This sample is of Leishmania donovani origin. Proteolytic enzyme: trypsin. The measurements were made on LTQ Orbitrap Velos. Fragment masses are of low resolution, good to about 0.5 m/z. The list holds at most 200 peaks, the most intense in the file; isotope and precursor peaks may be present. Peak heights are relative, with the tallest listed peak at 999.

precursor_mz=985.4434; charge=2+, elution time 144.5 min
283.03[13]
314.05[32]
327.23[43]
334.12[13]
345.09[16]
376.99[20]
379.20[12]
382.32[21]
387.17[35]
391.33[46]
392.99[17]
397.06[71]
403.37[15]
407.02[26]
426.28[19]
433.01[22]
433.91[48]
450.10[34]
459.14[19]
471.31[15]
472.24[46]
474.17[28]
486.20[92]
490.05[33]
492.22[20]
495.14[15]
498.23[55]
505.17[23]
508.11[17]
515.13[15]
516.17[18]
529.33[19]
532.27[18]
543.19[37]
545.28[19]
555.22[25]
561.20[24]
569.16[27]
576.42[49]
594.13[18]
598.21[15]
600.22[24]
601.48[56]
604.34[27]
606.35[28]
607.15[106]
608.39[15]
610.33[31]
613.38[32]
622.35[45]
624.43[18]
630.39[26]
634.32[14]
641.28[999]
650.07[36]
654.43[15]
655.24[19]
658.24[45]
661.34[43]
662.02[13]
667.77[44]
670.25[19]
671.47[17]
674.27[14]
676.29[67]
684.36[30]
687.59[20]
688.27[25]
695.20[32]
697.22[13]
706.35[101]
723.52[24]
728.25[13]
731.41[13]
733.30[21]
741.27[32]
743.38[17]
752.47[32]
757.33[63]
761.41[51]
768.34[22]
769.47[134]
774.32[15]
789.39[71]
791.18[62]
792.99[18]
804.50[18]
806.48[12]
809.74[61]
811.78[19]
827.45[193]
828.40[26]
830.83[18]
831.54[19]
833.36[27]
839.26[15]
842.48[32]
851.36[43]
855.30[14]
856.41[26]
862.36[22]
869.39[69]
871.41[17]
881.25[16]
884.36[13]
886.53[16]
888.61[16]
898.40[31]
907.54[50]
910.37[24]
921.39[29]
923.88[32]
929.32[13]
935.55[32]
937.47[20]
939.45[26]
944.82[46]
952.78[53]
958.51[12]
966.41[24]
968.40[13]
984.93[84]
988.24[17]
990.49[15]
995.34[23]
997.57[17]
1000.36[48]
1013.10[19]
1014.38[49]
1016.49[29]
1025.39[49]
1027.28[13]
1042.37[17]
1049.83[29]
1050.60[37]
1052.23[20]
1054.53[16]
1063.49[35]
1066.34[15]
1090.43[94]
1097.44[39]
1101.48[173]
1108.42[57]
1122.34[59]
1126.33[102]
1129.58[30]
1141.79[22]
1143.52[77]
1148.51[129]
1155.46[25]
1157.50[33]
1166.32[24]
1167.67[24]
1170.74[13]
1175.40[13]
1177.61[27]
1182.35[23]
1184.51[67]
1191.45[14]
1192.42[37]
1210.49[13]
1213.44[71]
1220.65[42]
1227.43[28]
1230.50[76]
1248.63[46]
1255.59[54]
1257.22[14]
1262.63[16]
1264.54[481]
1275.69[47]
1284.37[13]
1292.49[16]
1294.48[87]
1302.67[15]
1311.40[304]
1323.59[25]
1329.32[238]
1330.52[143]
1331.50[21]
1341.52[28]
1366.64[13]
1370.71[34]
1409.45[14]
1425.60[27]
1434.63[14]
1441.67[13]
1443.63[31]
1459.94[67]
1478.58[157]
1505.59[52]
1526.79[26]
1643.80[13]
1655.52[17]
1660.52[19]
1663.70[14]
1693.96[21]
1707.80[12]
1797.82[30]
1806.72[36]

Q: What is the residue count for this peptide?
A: 17 residues.

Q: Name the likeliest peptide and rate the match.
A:
1. GVDGYDVYNC(cam)SVPFSYK 99%

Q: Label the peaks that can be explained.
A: y3+ 397.06; y5+ 641.28; y7+ 827.45; y9+ 1101.48; y10+ 1264.54; y12+ 1478.58; b6+ 607.15; b7+ 706.35; b8+ 869.39; b10+ 1143.52; b11+ 1230.50; b12+ 1329.32; b5-H2O+ 474.17; b7-H2O+ 688.27; b8-H2O+ 851.36; b9-NH3+ 966.41; b10-NH3+ 1126.33; b11-NH3+ 1213.44; b12-H2O+ 1311.40; b16-NH3+ 1806.72; y7+ isotope 828.40; b12+ isotope 1330.52

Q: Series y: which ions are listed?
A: y3, y5, y7, y9, y10 and y12.

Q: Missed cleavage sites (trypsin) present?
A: No site was missed.